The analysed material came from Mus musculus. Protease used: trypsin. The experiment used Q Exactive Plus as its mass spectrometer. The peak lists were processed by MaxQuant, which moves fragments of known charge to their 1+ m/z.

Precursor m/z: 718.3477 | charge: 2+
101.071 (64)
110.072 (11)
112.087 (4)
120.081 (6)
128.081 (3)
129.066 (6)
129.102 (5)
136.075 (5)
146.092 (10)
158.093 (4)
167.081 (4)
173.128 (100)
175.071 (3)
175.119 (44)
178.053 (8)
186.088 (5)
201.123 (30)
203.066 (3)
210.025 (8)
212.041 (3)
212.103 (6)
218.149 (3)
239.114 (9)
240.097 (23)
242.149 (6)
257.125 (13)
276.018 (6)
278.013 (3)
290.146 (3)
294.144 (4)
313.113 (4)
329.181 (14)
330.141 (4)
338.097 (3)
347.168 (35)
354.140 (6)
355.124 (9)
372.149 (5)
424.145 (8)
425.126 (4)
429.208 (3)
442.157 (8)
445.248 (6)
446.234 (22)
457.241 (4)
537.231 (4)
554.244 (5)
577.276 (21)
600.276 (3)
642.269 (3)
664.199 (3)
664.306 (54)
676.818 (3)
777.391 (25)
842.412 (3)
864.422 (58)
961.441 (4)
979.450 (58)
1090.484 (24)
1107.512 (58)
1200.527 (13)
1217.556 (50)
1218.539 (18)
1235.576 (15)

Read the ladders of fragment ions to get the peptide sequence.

In neutral form, the 2+ precursor at m/z 718.3477 has a mass of 1434.681 Da.

The y ions, taken from the C-terminus, build up from water plus a proton (19.018):
y1 175.119: +156.101 = R
y2 290.146: +115.027 = D
y3 347.168: +57.022 = G
y4 446.234: +99.066 = V
y5 577.276: +131.042 = M
y6 664.306: +87.030 = S
y7 777.391: +113.085 = L/I
y8 864.422: +87.031 = S
y9 979.450: +115.028 = D
y10 1107.512: +128.062 = Q
y11 1235.576: +128.064 = Q
Mass difference, last y ion to MH+: 200.11 = perhaps L/I + S, or T + V (order unknown)

b series, reading in from the N-terminus, initial value a proton (1.007):
b2 201.123: +200.116 = perhaps L/I + S, or T + V (order unknown)
b3 329.181: +128.058 = Q
b4 457.241: +128.060 = Q

These steps get as far as <200.116>QQDSLSMVGDR, leaving the gaps open. Each L may be isoleucine.

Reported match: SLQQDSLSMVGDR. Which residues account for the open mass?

The gap of 200.116 is SL, calculated 200.116.
Peptide mass: 1434.677 Da (calculated).

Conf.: confident, 99%
Interpreted peaks: 175.119 y1; 290.146 y2; 347.168 y3; 446.234 y4; 577.276 y5; 664.306 y6; 777.391 y7; 864.422 y8; 979.450 y9; 1107.512 y10; 1235.576 y11; 201.123 b2; 329.181 b3; 457.241 b4; 158.093 y1-17; 330.141 y3-17; 429.208 y4-17; 961.441 y9-18; 1090.484 y10-17; 1217.556 y11-18; 1218.539 y11-17; 642.269 b6-17; 173.128 a2; 175.071 internal DS-28; 203.066 internal DS; 242.149 internal LQ; 257.125 internal QQ; 372.149 internal QQD; 101.071 Q immonium; 112.087 R-17 immonium